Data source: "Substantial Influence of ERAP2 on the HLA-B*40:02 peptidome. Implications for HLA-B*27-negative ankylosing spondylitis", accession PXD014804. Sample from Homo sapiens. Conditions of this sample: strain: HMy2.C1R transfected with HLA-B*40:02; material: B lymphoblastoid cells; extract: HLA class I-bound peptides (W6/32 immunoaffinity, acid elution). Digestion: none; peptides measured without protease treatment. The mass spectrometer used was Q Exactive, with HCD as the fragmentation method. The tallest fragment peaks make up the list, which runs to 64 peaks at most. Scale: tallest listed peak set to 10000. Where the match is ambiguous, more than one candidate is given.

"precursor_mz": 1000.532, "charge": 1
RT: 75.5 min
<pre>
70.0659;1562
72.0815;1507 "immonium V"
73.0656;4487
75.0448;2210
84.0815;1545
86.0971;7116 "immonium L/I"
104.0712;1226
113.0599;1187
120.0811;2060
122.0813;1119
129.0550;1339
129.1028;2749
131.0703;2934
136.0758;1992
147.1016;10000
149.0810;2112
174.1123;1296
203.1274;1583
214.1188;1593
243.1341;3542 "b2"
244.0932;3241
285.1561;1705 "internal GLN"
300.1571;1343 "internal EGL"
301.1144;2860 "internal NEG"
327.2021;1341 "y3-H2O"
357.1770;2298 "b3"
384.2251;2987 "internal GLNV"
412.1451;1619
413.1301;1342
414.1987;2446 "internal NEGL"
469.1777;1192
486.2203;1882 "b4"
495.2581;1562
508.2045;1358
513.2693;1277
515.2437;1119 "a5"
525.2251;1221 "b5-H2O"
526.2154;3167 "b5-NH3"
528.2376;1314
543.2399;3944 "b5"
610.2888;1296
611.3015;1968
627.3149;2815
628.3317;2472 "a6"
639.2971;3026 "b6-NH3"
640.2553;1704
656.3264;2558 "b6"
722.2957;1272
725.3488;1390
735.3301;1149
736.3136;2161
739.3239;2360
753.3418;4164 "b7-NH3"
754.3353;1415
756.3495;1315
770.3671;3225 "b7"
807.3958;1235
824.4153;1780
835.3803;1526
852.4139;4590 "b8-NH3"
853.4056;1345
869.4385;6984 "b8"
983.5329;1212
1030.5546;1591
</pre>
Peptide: IENEGLNVL
Posterior probability: 99%
Mods: none
Formula: C43H73N11O16
Calculated monoisotopic mass: 999.5237 Da
Protein: Ninein (NIN, Q8N4C6)
Measured neutral mass: 999.525 Da
Order taken from the database: I1-E2